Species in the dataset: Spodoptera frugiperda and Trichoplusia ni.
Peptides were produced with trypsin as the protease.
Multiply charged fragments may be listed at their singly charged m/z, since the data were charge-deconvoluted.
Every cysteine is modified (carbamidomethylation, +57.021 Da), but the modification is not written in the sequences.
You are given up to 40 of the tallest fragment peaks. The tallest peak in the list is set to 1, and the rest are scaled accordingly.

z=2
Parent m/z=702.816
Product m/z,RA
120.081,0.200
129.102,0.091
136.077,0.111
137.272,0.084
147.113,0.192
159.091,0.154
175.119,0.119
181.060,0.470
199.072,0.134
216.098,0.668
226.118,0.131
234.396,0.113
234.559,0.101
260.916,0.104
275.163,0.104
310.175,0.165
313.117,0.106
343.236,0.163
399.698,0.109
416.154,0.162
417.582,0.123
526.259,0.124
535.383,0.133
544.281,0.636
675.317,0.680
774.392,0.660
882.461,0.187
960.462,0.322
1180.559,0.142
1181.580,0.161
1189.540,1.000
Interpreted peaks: 147.11 y_1 | 310.18 y_2 | 544.28 y_4 | 675.32 y_5 | 774.39 y_6 | 960.46 y_7 | 1189.54 y_9 | 216.10 b_2 | 129.10 y_1-H2O | 526.26 y_4-H2O | 199.07 b_2-NH3 | 313.12 b_3-NH3 | 416.15 int NDW | 120.08 F immonium | 136.08 Y immonium | 159.09 W immonium
Leading candidate: SQNDWVMSFYK [99%]
Mods: none | Molecular formula: C64H89N15O19S | Calculated monoisotopic mass: 1403.6180 Da | Backbone bonds with an ion: 7 of 10 | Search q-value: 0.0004 | Precursor neutral mass: 1403.617 Da | Order taken from the database: S1-Q2, N3-D4, S8-F9